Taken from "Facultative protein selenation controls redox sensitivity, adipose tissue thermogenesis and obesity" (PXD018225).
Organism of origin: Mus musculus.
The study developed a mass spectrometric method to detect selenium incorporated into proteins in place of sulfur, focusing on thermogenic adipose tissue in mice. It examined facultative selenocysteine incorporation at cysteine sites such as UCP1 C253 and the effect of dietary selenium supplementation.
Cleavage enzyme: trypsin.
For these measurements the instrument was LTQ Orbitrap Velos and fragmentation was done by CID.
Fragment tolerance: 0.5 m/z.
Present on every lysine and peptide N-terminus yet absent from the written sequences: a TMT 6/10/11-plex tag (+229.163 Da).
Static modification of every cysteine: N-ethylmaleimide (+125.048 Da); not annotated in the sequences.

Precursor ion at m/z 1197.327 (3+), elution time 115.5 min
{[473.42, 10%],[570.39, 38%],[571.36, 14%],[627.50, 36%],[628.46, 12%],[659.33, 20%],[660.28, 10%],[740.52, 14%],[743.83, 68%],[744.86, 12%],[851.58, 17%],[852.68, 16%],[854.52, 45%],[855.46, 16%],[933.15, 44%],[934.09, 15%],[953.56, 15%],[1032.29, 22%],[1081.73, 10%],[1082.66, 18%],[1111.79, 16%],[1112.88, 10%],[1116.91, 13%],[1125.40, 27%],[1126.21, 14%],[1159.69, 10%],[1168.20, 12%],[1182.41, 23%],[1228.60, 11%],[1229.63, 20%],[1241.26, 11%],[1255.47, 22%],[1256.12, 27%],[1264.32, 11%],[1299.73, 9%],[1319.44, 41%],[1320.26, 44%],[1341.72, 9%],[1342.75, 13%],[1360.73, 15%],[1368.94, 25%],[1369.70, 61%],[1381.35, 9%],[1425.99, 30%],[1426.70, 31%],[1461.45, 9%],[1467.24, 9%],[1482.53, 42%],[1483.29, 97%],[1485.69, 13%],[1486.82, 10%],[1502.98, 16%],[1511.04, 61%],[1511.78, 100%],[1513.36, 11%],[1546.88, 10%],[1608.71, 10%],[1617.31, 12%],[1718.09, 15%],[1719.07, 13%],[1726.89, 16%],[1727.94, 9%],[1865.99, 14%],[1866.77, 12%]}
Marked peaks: 473.42 -> y2 +PK; 570.39 -> y3 +P; 627.50 -> y4 +G; 740.52 -> y5 +L; 854.52 -> y6 +N; 953.56 -> y7 +V; 1081.73 -> y8 +Q; 1228.60 -> y9 +F; 1341.72 -> y10 +L; 1381.35 -> y20^2+; 659.33 -> b4; 1299.73 -> b8; 1485.69 -> b10 +AD; 743.83 -> b10^2+; 851.58 -> b12^2+ +SE; 933.15 -> b13^2+ +Y; 1032.29 -> b15^2+ +PT; 1125.40 -> b16^2+ +W; 1255.47 -> b18^2+ +LF; 1319.44 -> b19^2+ +Q; 1368.94 -> b20^2+ +V; 1425.99 -> b21^2+ +N; 1482.53 -> b22^2+ +L; 1511.04 -> b23^2+ +G; 1342.75 -> a9; 571.36 -> y3 13C; 628.46 -> y4 13C; 660.28 -> b4 13C; 855.46 -> y6 13C; 1486.82 -> b10 13C
Peptide: EGQDVALKADSEYPTWLFQVNLGPPK [99%]
Molecular formula: C157[13C]12H260N35[15N]3O47
Theoretical neutral mass: 3588.9437 Da
Protein match: Large ribosomal subunit protein mL54 (Mrpl54, Q9CPW3)
Residues: 77-102
Taxon: Mus musculus
Observed mass: 3588.959 Da